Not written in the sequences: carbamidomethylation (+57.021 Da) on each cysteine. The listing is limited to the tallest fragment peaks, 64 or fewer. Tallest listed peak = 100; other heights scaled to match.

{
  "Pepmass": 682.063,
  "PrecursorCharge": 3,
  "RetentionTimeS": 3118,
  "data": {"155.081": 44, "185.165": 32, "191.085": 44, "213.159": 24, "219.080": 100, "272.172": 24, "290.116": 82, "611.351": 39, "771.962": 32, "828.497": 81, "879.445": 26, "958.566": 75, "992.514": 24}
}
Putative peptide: M(+15.99)AAVLVETDAVKKDLLALK
Confidence: low, 60%
Fragment matches:
771.962 → y(14)(2+)
828.497 → y(15)(2+)
219.080 → b(2)
290.116 → b(3)
155.081 → b(2)-CH4SO
191.085 → a(2)
185.165 → internal VL-CO
213.159 → internal VL

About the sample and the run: The biological source of the sample is Caulobacter vibrioides. Sample details: strain: NA1000 derivative; material: cells; extract: anti-FLAG co-immunoprecipitation after formaldehyde crosslinking. Protein cleavage by trypsin. Tandem mass spectra were obtained on Q Exactive Plus by means of HCD fragmentation.